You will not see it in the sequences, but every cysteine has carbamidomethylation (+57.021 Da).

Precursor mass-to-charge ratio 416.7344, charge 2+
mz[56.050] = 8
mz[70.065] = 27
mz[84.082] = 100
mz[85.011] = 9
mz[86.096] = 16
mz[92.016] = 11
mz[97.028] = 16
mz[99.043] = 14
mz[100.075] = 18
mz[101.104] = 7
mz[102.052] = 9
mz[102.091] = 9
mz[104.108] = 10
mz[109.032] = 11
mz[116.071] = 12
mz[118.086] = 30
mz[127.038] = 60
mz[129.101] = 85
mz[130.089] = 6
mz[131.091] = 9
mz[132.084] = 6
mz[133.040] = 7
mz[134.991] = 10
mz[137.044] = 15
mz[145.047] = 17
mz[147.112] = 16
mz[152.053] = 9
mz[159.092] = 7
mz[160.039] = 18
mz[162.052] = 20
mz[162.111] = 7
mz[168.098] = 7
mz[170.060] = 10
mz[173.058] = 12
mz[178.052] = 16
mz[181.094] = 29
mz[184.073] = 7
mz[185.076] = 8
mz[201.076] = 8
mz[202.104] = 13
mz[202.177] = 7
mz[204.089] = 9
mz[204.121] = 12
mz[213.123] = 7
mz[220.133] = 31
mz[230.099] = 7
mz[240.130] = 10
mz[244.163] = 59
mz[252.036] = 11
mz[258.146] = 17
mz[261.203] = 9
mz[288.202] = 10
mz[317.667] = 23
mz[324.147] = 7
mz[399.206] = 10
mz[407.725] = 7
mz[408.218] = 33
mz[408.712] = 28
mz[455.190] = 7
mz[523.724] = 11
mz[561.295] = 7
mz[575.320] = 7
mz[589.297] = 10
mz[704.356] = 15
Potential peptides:
1. KETMVPK (confidence 90%)
Chemical formula: C36H65N9O11S
Theoretical neutral mass: 831.4524 Da
Intensity explained: 36%
Measured neutral mass: 831.454 Da
Residues whose order the peaks leave open: T3-V5
Ions assigned: 147.112 -> y1, 244.163 -> y2, 575.320 -> y5, 704.356 -> y6, 258.146 -> b2, 589.297 -> b5, 129.101 -> y1-H2O, 240.130 -> b2-H2O, 407.725 -> precursor-H2O²⁺, 408.218 -> precursor-NH3²⁺, 70.065 -> immonium P, 84.082 -> immonium K-NH3

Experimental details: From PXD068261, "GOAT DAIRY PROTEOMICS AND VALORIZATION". Species: Capra hircus. Conditions of this sample: strain: Murciano-Granadina; material: mature milk whey; time: full lactation; method: reversed-phase LC-MS/MS, positive mode, Q-TOF. The digest was prepared with trypsin.